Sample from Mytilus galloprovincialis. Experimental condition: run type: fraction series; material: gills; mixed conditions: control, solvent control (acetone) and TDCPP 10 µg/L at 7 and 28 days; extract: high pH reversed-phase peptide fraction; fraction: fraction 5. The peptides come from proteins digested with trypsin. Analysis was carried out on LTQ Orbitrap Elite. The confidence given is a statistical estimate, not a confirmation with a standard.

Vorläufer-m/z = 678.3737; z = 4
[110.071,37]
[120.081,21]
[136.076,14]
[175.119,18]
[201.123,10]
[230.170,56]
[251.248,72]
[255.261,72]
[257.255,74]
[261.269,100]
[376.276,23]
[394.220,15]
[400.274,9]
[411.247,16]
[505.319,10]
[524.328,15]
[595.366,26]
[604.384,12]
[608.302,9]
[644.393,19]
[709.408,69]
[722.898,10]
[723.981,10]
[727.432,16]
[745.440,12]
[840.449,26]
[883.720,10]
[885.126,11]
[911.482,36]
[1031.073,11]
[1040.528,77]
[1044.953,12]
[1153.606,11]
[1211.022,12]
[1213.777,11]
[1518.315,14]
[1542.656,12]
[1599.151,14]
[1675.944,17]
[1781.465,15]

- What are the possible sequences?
  (+229.16)-DREEK(+229.16)EQALIEAMNAIHVR [99%]

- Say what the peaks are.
  immonium H at 110.071; y1 at 175.119; cleaved tag at 230.170; y3-NH3 at 394.220; y3 at 411.247; y4 at 524.328; y5 at 595.366; y6 at 709.408; b8++ at 722.898; y7 at 840.449; y8 at 911.482; y9 at 1040.528; y10 at 1153.606

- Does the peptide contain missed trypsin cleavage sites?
  2 in total, after R2 and K5.

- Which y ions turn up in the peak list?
  y1, y3, y4, y5, y6, y7, y8, y9 and y10.

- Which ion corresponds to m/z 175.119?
  For m/z 175.119, the assignment is y1: the last residue (R), charge 1+.

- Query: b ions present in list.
  b8.